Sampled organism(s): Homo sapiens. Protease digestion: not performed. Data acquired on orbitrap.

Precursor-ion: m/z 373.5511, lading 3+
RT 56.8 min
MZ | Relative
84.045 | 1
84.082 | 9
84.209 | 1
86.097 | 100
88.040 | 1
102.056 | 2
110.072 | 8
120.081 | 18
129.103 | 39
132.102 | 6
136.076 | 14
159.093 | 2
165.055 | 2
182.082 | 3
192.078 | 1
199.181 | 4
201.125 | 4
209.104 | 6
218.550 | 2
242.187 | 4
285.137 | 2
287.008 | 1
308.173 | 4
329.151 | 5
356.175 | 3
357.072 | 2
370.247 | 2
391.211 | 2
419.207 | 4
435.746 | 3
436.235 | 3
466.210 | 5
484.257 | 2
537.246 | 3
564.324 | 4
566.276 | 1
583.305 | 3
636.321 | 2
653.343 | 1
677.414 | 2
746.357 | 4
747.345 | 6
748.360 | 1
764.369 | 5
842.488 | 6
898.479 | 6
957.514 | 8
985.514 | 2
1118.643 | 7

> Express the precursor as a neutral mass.
The value is 1117.631 Da, the product of (m/z − 1.00728) and 3.

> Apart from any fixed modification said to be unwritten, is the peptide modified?
No, nothing to report.

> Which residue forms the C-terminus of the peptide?
That is tyrosine (Y).

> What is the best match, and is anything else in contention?
ILKQVAHFY
Estimated confidence: 99%
Other possibilities: nothing close

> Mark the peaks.
182.08: y1 +Y
329.15: y2 +F
466.21: y3 +H
537.25: y4 +A
636.32: y5 +V
764.37: y6 +Q
747.35: y6-17
199.18: a2
1118.64: precursor
209.10: AH internal
242.19: LK internal
285.14: HF internal
308.17: VAH internal
356.18: AHF internal
370.25: LKQ internal
436.24: QVAH internal
84.05: Q-17 immonium
84.08: K-17 immonium
86.10: L/I immonium
110.07: H immonium
120.08: F immonium
136.08: Y immonium

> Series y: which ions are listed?
y1, y2, y3, y4, y5 and y6.

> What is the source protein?
Cytoplasmic dynein 2 heavy chain 1 (DYNC2H1, Q8NCM8), residues 616 to 624.

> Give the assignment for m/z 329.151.
The ion at m/z 329.151 is y2, corresponding to the last 2 residues (FY), charge 1+.